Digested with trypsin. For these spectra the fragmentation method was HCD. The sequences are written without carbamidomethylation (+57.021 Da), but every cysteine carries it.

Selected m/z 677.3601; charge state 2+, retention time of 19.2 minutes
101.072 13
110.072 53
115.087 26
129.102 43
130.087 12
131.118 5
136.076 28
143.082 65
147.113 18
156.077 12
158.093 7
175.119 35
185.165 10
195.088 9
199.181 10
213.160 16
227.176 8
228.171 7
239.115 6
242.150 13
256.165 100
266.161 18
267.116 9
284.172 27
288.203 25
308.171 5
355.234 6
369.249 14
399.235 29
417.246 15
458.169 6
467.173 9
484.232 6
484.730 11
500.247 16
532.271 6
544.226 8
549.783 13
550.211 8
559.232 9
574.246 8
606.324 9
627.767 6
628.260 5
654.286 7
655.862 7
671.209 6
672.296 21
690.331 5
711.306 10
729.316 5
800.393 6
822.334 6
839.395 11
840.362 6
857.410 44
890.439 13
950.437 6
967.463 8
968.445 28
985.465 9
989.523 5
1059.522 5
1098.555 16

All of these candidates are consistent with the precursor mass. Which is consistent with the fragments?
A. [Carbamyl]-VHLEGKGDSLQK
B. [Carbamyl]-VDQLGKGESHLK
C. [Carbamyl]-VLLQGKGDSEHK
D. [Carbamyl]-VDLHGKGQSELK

Choice C ([Carbamyl]-VLLQGKGDSEHK).

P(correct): 99%
Annotated peaks: immonium Q = 101.072; immonium H = 110.072; a1 = 115.087; y1-H2O = 129.102; y1-NH3 = 130.087; b1 = 143.082; y1 = 147.113; LL-CO internal = 199.181; LL internal = 227.176; a2 = 228.171; LQ internal = 242.150; b2 = 256.165; y2-H2O = 266.161; y2 = 284.172; LLQ internal = 355.234; b3 = 369.249; y9-H2O++ = 484.232; y9-NH3++ = 484.730; y4 = 500.247; y10++ = 549.783; y11++ = 606.324; y6-H2O = 654.286; y6 = 672.296; y7 = 800.393; y8-H2O = 839.395; y8 = 857.410; y9-H2O = 967.463; y9-NH3 = 968.445; y9 = 985.465; y10 = 1098.555